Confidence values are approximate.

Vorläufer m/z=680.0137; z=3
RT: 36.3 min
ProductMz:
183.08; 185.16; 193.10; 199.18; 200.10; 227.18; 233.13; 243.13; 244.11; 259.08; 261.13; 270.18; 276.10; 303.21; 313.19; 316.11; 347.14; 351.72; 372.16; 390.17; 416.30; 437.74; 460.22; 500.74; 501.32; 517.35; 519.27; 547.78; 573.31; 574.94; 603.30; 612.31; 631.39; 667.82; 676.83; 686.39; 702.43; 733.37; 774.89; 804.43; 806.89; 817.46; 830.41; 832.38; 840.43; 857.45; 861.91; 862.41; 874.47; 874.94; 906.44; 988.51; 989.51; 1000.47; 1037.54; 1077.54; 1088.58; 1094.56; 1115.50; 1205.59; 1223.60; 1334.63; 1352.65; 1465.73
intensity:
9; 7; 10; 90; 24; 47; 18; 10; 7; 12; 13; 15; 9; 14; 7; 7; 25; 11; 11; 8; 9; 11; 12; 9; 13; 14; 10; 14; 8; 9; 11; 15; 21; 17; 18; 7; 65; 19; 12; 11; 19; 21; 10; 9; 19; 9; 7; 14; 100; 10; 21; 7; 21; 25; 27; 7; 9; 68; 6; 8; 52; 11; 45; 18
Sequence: LLAQM(+15.99)IEEGYGDANTIKR, almost certain
Modifications: oxidation on M5 | Molecular formula: C87H144N24O30S | Calculated mass: 2037.0201 Da | Precursor mass error: -0.4 ppm | Matched intensity: 82% | Backbone bonds with an ion: 14 of 17 | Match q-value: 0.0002 | Protein: Aconitate hydratase B (acn, Q8KEY9) | Protein's organism: Chlorobaculum tepidum | Measured neutral mass: 2037.019 Da | Order taken from the database: A3-Q4, K17-R18
Fragment ions: 199.18 a2, 200.10 AQ internal, 227.18 b2, 233.13 M(+15.99)I-CO internal, 243.13 IE internal, 261.13 M(+15.99)I internal, 276.10 QM(+15.99) internal, 303.21 y2, 313.19 LAQ internal, 316.11 EEG internal, 347.14 AQM(+15.99) internal, 351.72 y6^2, 372.16 M(+15.99)IE-H2O internal, 390.17 M(+15.99)IE internal, 416.30 y3, 437.74 y8^2, 460.22 LAQM(+15.99) internal, 517.35 y4, 519.27 y9^2, 547.78 y10^2, 573.31 b5, 603.30 y11-H2O^2, 612.31 y11^2, 631.39 y5, 667.82 y12-H2O^2, 676.83 y12^2, 686.39 b6, 702.43 y6, 733.37 y13^2, 774.89 y14-CH4SO^2, 806.89 y14^2, 817.46 y7, 857.45 y8-NH3, 861.91 y15-H2O^2, 862.41 y15-NH3^2, 874.47 y8, 906.44 y16^2, 1037.54 y9, 1077.54 y10-NH3, 1094.56 y10, 1205.59 y11-H2O, 1223.60 y11, 1334.63 y12-H2O, 1352.65 y12, 1465.73 y13

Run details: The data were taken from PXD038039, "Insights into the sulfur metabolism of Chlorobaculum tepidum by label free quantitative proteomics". This one is from Chlorobaculum tepidum TLS. Conditions of this sample: material: extracellular sulfur globules; time: 40 hours post incubation. Cleavage enzyme: trypsin. Fragmented using HCD.